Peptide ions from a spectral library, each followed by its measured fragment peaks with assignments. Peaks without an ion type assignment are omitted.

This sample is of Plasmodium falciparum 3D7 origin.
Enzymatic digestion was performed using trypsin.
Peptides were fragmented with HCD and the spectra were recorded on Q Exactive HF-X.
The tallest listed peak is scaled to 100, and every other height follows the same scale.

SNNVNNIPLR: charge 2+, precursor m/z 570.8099
86.097 57 imm. L/I
87.056 15 imm. N
175.120 28 y1
202.083 63 b2
299.098 13 b3-NH3
316.126 24 b3
368.230 11 y3-NH3
385.257 100 y3
498.338 13 y4
612.385 18 y5
709.399 5 y6-NH3
726.428 75 y6
825.497 21 y7
939.539 23 y8
Reliability: almost certain, 99%

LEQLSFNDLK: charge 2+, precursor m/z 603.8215
84.045 25 imm. E-H2O
84.081 17 imm. K-NH3
86.097 100 imm. L/I
87.056 5 imm. N
88.040 5 imm. D
101.071 33 imm. Q
120.081 35 imm. F
129.103 35 y1-H2O
147.113 23 y1
215.139 35 a2
243.134 21 b2
260.196 12 y2
371.194 10 b3
377.148 3 internal-FND
473.757 4 y8-H2O++
489.270 5 y4
636.337 11 y5
706.338 5 y6-NH3
723.367 24 y6
836.448 12 y7
947.496 11 y8-NH3
964.524 5 y8
1093.549 4 y9
Reliability: almost certain, 99%

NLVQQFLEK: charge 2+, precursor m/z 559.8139
84.045 11 imm. E-H2O
84.081 18 imm. K-NH3
86.097 100 imm. L/I
87.056 9 a1
120.081 40 imm. F
129.102 40 y1-H2O
200.140 87 a2
228.135 33 b2
327.203 9 b3
356.194 5 internal-VQQ
389.236 5 y3
518.260 4 internal-QFLE
536.306 9 y4
664.367 5 y5
774.411 4 y6-H2O
775.400 9 y6-NH3
792.431 19 y6
891.497 29 y7
Reliability: almost certain, 99%

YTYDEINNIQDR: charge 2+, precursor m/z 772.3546
136.076 100 imm. Y
237.123 57 a2
408.140 16 internal-YDE
418.206 17 y3
501.259 9 y8++
509.188 9 internal-TYDE
531.294 9 y4
543.216 10 b4
645.333 14 y5
759.378 54 y6
872.462 34 y7
1001.505 25 y8
1116.536 37 y9
1279.596 28 y10
Reliability: almost certain, 99%

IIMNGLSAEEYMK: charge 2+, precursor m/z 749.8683
129.102 83 y1-H2O
136.076 57 imm. Y
147.113 36 y1
199.181 100 a2
227.176 58 b2
303.112 5 internal-MNG
562.258 6 y10-H2O++
570.262 8 y4
770.334 9 y6
857.370 22 y7
929.492 5 b9
1027.471 12 y9
1124.509 5 y10-NH3
1141.527 14 y10
1255.552 5 y11-NH3
1272.566 26 y11
Reliability: almost certain, 98%